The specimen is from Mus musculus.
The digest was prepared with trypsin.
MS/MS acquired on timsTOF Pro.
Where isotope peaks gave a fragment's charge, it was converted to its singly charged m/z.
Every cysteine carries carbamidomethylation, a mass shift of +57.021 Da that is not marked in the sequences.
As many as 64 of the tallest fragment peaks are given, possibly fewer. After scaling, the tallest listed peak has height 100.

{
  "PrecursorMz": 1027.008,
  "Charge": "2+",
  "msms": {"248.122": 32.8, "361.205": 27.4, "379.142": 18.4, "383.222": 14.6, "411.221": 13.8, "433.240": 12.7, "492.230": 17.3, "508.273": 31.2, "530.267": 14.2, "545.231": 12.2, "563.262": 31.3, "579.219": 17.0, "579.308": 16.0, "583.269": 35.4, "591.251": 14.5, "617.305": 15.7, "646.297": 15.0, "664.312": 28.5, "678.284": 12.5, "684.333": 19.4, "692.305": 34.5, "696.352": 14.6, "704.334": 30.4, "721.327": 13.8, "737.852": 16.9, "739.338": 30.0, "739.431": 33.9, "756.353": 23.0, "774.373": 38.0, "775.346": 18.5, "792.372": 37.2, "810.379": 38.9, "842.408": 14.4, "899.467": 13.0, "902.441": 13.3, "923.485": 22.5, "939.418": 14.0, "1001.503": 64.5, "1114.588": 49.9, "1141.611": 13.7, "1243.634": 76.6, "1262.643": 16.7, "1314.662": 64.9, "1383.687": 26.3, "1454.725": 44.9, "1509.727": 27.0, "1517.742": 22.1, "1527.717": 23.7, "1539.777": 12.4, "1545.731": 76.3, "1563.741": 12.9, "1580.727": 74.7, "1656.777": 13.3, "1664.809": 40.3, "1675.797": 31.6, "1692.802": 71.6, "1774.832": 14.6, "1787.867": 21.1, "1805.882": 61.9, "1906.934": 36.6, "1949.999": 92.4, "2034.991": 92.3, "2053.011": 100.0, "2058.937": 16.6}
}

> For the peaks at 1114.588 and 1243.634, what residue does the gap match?
For a gap of 129.046, the match is glutamate (E), with residue mass 129.043.

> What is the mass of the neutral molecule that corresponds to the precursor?
Subtract 1.00728 from the m/z and multiply the result by 2: 2052.001 Da.

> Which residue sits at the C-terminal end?
The residue is glutamine (Q).

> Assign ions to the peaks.
248.122: y2+ | 361.205: y3+ | 379.142: internal CAF | 433.240: internal AFLT | 508.273: y4+ | 530.267: b4+ | 579.308: y5+ | 617.305: b5+ | 684.333: internal PLLEAC | 704.334: b6+ | 721.327: y6-H2O+ | 737.852: b13++ | 739.338: y6+ | 792.372: y7-H2O+ | 810.379: y7+ | 939.418: y8+ | 1001.503: b9+ | 1114.588: b10+ | 1243.634: b11+ | 1262.643: y11+ | 1314.662: b12+ | 1517.742: a14+ | 1527.717: b14-H2O+ | 1545.731: b14+ | 1664.809: a15+ | 1692.802: b15+ | 1787.867: b16-H2O+ | 1805.882: b16+ | 1906.934: b17+

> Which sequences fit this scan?
LKQCSSSPLLEACAFLTQ - 99%

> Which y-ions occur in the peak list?
y2, y3, y4, y5, y6, y7, y8 and y11.

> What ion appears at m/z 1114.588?
That peak, m/z 1114.588, is b10+: the first 10 residues (LKQCSSSPLL), charge 1+.